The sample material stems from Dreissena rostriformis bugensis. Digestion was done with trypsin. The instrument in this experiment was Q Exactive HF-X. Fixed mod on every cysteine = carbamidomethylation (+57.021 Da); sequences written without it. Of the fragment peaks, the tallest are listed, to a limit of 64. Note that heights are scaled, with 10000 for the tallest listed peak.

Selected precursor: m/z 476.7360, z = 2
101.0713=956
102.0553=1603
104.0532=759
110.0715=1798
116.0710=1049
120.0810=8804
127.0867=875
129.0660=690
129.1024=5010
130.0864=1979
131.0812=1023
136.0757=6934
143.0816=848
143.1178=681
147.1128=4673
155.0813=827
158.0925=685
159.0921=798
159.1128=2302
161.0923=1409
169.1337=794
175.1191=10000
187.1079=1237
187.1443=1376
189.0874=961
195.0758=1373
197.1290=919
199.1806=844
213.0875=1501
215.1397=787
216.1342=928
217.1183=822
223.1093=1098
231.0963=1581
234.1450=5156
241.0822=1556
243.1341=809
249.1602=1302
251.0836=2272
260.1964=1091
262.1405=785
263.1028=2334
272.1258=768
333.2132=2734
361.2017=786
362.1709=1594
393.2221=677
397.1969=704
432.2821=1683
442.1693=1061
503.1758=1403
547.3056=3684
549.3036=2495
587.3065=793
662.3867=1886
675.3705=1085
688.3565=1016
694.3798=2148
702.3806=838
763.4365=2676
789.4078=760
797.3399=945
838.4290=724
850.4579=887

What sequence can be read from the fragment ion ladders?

Neutral mass 951.457 Da (precursor m/z 476.7360, 2+).

y ladder, read from the C-terminal end, beginning with water plus a proton (19.018):
y1 147.1128: +128.0950 = K
y2 234.1450: +87.0322 = S
y3 333.2132: +99.0682 = V
y4 432.2821: +99.0689 = V
y5 547.3056: +115.0235 = D
y6 694.3798: +147.0742 = F
The whole peptide (MH+) lies 258.08 above the last y ion, matching a mass that would fit E + E

Reading, N- to C-terminus: (258.08 Da)FDVVSK (unresolved stretches are given as masses).

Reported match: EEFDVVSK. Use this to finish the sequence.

EE weighs 258.085, for the gap of 258.08.
Calculated mass 951.455 Da; observed 951.457 Da.

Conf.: firm
Matched peaks: imm F 120.0810; y2 234.1450; y1-H2O 129.1024; y1 147.1128; y5 547.3056; y3 333.2132; y6 694.3798; y1-NH3 130.0864; y4 432.2821; a1 102.0553; internal FDV 362.1709; a2 231.0963; b2-H2O 241.0822; b4-H2O 503.1758; y2-H2O 216.1342; y2-NH3 217.1183